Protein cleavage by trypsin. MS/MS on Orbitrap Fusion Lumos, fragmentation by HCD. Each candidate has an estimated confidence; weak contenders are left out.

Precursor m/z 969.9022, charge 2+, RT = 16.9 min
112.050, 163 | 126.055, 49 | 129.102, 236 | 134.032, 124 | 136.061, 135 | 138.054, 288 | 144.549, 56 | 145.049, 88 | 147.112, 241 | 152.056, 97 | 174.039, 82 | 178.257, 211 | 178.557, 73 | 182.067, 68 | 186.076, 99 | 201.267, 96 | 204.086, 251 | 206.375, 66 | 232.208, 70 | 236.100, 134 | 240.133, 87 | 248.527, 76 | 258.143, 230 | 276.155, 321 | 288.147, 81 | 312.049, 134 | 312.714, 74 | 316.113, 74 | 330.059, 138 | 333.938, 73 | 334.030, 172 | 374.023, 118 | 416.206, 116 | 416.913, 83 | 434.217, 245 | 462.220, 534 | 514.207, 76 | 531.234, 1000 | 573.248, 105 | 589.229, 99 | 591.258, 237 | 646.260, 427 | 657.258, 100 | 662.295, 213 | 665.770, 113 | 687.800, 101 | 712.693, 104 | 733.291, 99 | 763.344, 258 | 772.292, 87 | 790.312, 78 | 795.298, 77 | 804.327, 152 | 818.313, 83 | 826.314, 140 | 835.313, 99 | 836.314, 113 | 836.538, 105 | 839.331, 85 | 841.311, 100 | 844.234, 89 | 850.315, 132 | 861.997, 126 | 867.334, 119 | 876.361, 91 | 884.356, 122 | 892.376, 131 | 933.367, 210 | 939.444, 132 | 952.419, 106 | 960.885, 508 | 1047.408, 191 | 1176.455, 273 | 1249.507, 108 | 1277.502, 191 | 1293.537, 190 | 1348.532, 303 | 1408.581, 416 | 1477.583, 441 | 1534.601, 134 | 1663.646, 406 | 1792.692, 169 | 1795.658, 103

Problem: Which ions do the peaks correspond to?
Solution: {"y(1)-H2O+": 129.102, "y(1)+": 147.112, "y(2)-H2O+": 258.143, "y(2)+": 276.155, "b(2)+": 288.147, "int(EGE)": 316.113, "b(3)+": 416.206, "y(4)+": 462.220, "b(4)-NH3+": 514.207, "b(4)+": 531.234, "y(5)-H2O+": 573.248, "y(5)+": 591.258, "b(5)+": 646.260, "y(6)+": 662.295, "b(12)-H2O++": 665.770, "b(6)+": 733.291, "y(7)+": 763.344, "b(7)+": 804.327, "y(8)+": 892.376, "b(8)+": 933.367, "parent-H2O++": 960.885, "b(9)+": 1047.408, "b(10)+": 1176.455, "a(11)+": 1249.507, "b(11)+": 1277.502, "y(12)+": 1293.537, "b(12)+": 1348.532, "y(13)+": 1408.581, "b(13)+": 1477.583, "b(14)+": 1534.601, "b(15)+": 1663.646, "b(16)+": 1792.692}

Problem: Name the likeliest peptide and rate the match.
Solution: RMQN[Deamidated]DSAENETAEGEEK
Probability correct: 99%

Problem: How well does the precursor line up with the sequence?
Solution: Calculation gives m/z 969.9027, hence an error of -0.5 ppm.

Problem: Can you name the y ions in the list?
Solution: y1, y2, y4, y5, y6, y7, y8, y12 and y13.

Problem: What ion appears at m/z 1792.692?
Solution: m/z 1792.692 is identified as b(16)+, representing the first 16 residues (RMQNDSAENETAEGEE), charge 1+.